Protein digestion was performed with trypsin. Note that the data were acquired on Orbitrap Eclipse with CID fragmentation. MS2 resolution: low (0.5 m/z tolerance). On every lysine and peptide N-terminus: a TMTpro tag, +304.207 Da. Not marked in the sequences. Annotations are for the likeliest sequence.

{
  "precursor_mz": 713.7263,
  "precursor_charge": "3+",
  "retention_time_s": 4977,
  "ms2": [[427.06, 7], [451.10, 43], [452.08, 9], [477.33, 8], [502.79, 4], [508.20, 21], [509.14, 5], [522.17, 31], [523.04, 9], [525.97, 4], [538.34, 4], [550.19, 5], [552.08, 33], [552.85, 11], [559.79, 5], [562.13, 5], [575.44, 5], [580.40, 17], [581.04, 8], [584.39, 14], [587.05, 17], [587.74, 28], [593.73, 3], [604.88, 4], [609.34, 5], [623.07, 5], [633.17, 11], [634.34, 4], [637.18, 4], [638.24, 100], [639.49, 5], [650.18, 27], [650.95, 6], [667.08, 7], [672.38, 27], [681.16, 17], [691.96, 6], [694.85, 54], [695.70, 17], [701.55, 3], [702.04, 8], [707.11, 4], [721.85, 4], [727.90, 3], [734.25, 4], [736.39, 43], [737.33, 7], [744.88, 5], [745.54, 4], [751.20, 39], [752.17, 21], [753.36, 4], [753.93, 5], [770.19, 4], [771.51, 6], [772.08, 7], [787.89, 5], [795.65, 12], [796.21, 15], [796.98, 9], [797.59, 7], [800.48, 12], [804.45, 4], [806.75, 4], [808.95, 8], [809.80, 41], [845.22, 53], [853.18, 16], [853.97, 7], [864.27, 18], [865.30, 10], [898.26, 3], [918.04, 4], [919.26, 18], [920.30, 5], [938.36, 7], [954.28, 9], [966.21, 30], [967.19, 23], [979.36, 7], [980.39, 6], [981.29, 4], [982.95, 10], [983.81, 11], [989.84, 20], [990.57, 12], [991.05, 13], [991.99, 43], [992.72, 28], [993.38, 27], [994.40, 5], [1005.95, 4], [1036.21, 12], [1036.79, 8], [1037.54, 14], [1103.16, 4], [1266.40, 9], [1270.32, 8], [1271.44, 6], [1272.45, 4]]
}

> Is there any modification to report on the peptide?
No modification to report.

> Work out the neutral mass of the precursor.
First m/z − 1.00728, then × 3: 2138.157 Da.

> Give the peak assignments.
451.10 [y1 +K], 522.17 [y2 +A], 650.18 [y3 +Q], 751.20 [y4 +T], 864.27 [y5 +L], 979.36 [y6 +D], 587.05 [y8^2+ +HG], 672.38 [y10^2+ +GI], 667.08 [b4], 796.21 [b5 +E], 853.18 [b6 +G], 966.21 [b7 +I], 552.08 [b8^2+ +H], 638.24 [b10^2+ +GD], 694.85 [b11^2+ +L], 809.80 [b13^2+ +TQ], 845.22 [b14^2+ +A], 633.17 [y3-17], 734.25 [y4-17], 452.08 [y1 13C], 523.04 [y2 13C], 634.34 [y3-17 13C], 752.17 [y4 13C], 865.30 [y5 13C], 967.19 [b7 13C], 980.39 [y6 13C]

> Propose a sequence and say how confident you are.
GYAAEGIHGDLTQAK (99%)

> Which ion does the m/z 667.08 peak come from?
The signal at m/z 667.08 is annotated b4: the first 4 residues (GYAA), charge 1+.

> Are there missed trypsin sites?
No missed sites.